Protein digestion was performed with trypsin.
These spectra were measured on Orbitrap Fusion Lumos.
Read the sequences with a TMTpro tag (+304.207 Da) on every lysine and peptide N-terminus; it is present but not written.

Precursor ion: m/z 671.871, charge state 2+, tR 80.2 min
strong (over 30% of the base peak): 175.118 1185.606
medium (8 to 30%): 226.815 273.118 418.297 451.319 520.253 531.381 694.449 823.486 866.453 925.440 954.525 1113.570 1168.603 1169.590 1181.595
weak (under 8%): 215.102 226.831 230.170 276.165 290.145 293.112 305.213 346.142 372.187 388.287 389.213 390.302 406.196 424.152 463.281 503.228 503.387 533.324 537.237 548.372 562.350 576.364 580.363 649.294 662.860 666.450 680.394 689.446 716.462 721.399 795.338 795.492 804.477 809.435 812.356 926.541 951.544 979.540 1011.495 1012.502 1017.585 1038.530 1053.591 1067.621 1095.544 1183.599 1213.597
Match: LLYEMVDR, almost certain
Mods: only the fixed ones; Formula: C54[13C]7H100N12[15N]2O17S; Intensity explained: 46%; Backbone bonds with an ion: 7 of 7; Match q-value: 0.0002; Residues the ladder does not order: none
Explained peaks:
y1 175.118
b4 823.486
y4 520.253
b1 418.297
b2 531.381
y7 925.440
b5 954.525
b3 694.449
y2-NH3 273.118
cleaved tag 305.213
y6 812.356
a1 390.302
int. LYE 406.196
int. YE 293.112
y5 649.294
a4 795.492
b6 1053.591
y2 290.145
y3-NH3 372.187
y3 389.213
int. YEM 424.152
int. LYEM 537.237
a2 503.387
parent-H2O++ 662.860
y4-NH3 503.228
a3 666.450
int. VD 215.102
y6-NH3 795.338
int. MVD 346.142